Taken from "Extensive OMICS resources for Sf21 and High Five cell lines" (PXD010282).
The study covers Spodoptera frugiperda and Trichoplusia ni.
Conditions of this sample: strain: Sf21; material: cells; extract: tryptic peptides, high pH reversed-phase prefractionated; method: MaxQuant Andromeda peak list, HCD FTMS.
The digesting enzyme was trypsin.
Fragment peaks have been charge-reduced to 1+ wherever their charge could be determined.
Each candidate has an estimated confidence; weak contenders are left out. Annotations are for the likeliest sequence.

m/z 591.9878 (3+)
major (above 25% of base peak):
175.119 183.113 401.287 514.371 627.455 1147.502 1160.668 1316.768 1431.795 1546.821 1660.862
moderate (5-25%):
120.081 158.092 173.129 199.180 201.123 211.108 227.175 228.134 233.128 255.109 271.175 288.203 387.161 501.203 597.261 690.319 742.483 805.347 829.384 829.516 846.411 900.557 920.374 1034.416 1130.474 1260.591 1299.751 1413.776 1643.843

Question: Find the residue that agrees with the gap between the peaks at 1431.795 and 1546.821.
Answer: The distance between the peaks is 115.026, which fits the residue mass of aspartate (D), 115.027.

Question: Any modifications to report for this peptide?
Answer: No.

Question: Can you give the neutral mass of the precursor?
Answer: It comes to 1772.942 Da, via (m/z − 1.00728) × 3.

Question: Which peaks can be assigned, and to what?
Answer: 175.119: y1+, 288.203: y2+, 401.287: y3+, 514.371: y4+, 627.455: y5+, 742.483: y6+, 829.516: y7+, 900.557: y8+, 1160.668: y10+, 1316.768: y11+, 1431.795: y12+, 1546.821: y13+, 1660.862: y14+, 228.134: b2+, 1147.502: b10+, 1260.591: b11+, 158.092: y1-NH3+, 271.175: y2-NH3+, 1299.751: y11-NH3+, 1413.776: y12-H2O+, 1643.843: y14-NH3+, 211.108: b2-NH3+, 597.261: b5-NH3+, 1130.474: b10-NH3+, 199.180: int. IL-CO, 227.175: int. IL, 387.161: int. DDR, 501.203: int. NDDR

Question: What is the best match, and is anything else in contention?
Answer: LNDDRPYASDILILR (almost certain)

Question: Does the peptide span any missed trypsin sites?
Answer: No site was missed.

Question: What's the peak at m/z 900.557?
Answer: m/z 900.557 = y8+; the last 8 residues (ASDILILR), charge 1+.

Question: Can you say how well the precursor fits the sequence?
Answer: The calculated value is m/z 591.9880, and the resulting error is -0.3 ppm.

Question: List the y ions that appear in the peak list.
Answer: y1, y2, y3, y4, y5, y6, y7, y8, y10, y11, y12, y13 and y14.